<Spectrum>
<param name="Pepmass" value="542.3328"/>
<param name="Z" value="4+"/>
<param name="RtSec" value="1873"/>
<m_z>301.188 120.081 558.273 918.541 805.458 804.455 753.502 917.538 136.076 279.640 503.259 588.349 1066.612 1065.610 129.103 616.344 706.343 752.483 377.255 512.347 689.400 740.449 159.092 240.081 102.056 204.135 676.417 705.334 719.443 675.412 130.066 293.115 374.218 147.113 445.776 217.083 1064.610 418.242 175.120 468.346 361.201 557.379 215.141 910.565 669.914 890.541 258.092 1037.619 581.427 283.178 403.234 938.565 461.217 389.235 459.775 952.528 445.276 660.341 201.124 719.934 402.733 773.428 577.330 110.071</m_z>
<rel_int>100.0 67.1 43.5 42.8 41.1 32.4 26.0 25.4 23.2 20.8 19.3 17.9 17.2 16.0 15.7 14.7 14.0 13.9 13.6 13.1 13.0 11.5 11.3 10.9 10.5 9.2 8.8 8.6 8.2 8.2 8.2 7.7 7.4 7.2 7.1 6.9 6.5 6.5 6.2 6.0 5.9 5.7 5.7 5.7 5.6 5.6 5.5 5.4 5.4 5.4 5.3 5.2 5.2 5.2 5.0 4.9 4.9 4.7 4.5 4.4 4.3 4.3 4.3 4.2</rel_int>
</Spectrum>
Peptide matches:
#1 KILLLGSGELGKEVIIEAQR [45%]
#2 KILLLGSGEIGKEVIIEAQR [45%]
The sequence fits with Ile and with Leu.
Fragment annotation (top candidate): imm. E 102.056; y1 175.120; y3 374.218; y4 503.259; y5 616.344; b13^2+ 669.914; b14^2+ 719.443

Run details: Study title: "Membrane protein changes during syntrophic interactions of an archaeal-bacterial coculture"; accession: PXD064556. The study's record names Nitratidesulfovibrio vulgaris str. Hildenborough and Methanococcus maripaludis S2. The sample: material: whole cells; medium: CCMA medium, anaerobic, 37 °C; time: stationary phase. The protease used was trypsin. Instrument: Orbitrap Exploris 480; fragmentation: HCD.